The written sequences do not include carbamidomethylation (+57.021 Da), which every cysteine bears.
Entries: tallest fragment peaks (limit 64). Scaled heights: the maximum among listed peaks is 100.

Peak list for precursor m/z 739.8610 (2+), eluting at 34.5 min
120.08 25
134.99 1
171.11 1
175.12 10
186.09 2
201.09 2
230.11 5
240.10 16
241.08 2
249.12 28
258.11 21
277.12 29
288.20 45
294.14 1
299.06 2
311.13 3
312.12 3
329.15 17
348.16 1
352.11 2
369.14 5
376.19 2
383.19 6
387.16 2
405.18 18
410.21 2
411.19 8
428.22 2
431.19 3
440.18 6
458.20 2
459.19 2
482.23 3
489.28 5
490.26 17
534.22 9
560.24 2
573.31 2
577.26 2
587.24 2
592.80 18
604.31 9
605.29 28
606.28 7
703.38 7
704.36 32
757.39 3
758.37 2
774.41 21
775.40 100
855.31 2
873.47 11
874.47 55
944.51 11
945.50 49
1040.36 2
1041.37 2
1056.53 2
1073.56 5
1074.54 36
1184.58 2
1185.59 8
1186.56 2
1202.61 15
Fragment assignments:
m/z 175.12: y1
m/z 288.20: y2
m/z 490.26: y4
m/z 605.29: y5
m/z 704.36: y6
m/z 775.40: y7
m/z 874.47: y8
m/z 945.50: y9
m/z 1074.54: y10
m/z 1202.61: y11
m/z 277.12: b2
m/z 405.18: b3
m/z 534.22: b4
m/z 757.39: y7-H2O
m/z 758.37: y7-NH3
m/z 1056.53: y10-H2O
m/z 1184.58: y11-H2O
m/z 1185.59: y11-NH3
m/z 592.80: y11-H2O^2
m/z 587.24: b5-H2O
m/z 249.12: a2
m/z 171.11: AV internal
m/z 201.09: EA internal
m/z 230.11: EQ-CO internal
m/z 240.10: EQ-H2O internal
m/z 258.11: EQ internal
m/z 311.13: QEA-H2O internal
m/z 329.15: QEA internal
m/z 428.22: QEAV internal
m/z 120.08: immonium F
Call: FEQEAVAVDSN[+0.9840]LR (99%)
Mods: deamidation on N11
Precursor mass error: +1.7 ppm
Explained intensity: 81%
From protein: Coiled-coil domain-containing protein 89 (CCDC89, Q8N998)
Location: 314-326
Neutral mass: 1477.707 Da
Order not fixed by the main ion series: F1-E2, S10-N11

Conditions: The material is from Homo sapiens. The protease used was trypsin. Ions fragmented via HCD.